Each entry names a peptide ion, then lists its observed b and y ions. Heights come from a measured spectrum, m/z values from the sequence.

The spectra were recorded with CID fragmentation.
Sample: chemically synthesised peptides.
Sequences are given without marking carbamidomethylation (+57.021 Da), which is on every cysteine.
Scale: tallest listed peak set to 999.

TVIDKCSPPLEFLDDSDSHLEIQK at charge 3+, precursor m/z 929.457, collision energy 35
    275.17 : 20 "y2"
    384.22 : 40 "y6++"
    388.26 : 90 "y3"
    402.70 : 50 "b7++"
    427.74 : 90 "y7++"
    429.23 : 50 "b4"
    451.23 : 10 "b8++"
    485.25 : 50 "y8++"
    499.75 : 60 "b9++"
    517.30 : 170 "y4"
    528.77 : 120 "y9++"
    556.29 : 50 "b10++"
    557.33 : 70 "b5"
    586.28 : 190 "y10++"
    620.82 : 90 "b11++"
    630.38 : 160 "y5"
    643.80 : 70 "y11++"
    694.35 : 90 "b12++"
    700.34 : 110 "y12++"
    717.36 : 170 "b6"
    750.89 : 80 "b13++"
    767.44 : 250 "y6"
    773.87 : 110 "y13++"
    804.39 : 280 "b7"
    808.41 : 300 "b14++"
    838.39 : 160 "y14++"
    854.47 : 300 "y7"
    865.92 : 70 "b15++"
    894.94 : 130 "y15++"
    901.44 : 180 "b8"
    909.43 : 120 "b16++"
    943.46 : 90 "y16++"
    969.50 : 140 "y8"
    991.99 : 999 "y17++"
    998.50 : 60 "b9"
    1010.46 : 60 "b18++"
    1035.50 : 190 "y18++"
    1056.53 : 240 "y9"
    1078.99 : 120 "b19++"
    1111.58 : 110 "b10"
    1115.52 : 729 "y19++"
    1135.54 : 240 "b20++"
    1171.56 : 210 "y10"
    1179.57 : 450 "y20++"
    1200.06 : 539 "b21++"
    1237.08 : 340 "y21++"
    1240.62 : 140 "b11"
    1256.60 : 440 "b22++"
    1286.59 : 360 "y11"
    1293.62 : 220 "y22++"
    1320.63 : 230 "b23++"
    1343.16 : 20 "y23++"
    1387.69 : 30 "b12"
    1399.67 : 110 "y12"
    1500.78 : 30 "b13"
    1546.74 : 80 "y13"
    1615.80 : 170 "b14"
    1675.78 : 10 "y14"
    1730.83 : 30 "b15"

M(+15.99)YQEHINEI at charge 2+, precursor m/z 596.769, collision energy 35
    261.14 : 20 "y2"
    311.11 : 20 "b2"
    375.19 : 40 "y3"
    439.16 : 30 "b3"
    466.70 : 50 "b7++"
    488.27 : 10 "y4"
    523.25 : 40 "y8++"
    531.22 : 999 "b8++"
    568.21 : 40 "b4"
    625.33 : 20 "y5"
    705.27 : 30 "b5"
    754.37 : 30 "y6"
    818.35 : 110 "b6"
    882.43 : 30 "y7"
    932.39 : 150 "b7"
    1061.44 : 70 "b8"

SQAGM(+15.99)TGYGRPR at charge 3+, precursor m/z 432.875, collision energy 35
    216.10 : 130 "b2"
    287.14 : 30 "b3"
    403.72 : 20 "y7++"
    505.75 : 120 "y9++"
    541.26 : 999 "y10++"

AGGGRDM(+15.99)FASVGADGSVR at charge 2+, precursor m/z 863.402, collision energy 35
    418.24 : 999 "y4"
    514.24 : 200 "b6"
    799.37 : 300 "y16++"
    847.43 : 100 "y9"
    1212.57 : 100 "y12"
    1308.56 : 799 "b14"